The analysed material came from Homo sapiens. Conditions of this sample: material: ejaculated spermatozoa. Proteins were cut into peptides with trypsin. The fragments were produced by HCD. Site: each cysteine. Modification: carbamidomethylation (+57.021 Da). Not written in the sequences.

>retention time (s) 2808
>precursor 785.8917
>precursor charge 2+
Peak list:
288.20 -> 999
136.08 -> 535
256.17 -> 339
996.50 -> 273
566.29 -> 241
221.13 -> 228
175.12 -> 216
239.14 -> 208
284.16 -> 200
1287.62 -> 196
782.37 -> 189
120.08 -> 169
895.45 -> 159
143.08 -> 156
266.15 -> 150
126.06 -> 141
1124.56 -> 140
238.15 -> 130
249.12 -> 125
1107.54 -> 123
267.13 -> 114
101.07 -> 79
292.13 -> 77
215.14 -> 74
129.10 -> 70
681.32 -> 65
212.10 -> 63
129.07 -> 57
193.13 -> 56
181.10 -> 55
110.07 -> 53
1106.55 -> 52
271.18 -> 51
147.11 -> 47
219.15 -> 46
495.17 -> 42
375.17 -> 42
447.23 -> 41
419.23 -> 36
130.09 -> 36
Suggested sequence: (ac)-QLYQTLTDYDIR
Match confidence: 0.99
Other contenders: -
Modified residues: acetylation on the N-terminus
Molecular formula: C70H107N17O24
Monoisotopic mass: 1569.7675 Da
Explained intensity: 75%
Order not shown by the fragments: Q1-L2, Y9-D10
Interpreted peaks: 101.07 -> immonium Q, 136.08 -> immonium Y, 143.08 -> a1, 175.12 -> y1, 215.14 -> internal-TL, 256.17 -> a2, 266.15 -> b2-H2O, 267.13 -> b2-NH3, 271.18 -> y2-NH3, 284.16 -> b2, 288.20 -> y2, 292.13 -> internal-YQ, 419.23 -> a3, 447.23 -> b3, 495.17 -> internal-TDYD, 566.29 -> y4, 681.32 -> y5, 782.37 -> y6, 895.45 -> y7, 996.50 -> y8, 1106.55 -> y9-H2O, 1107.54 -> y9-NH3, 1124.56 -> y9, 1287.62 -> y10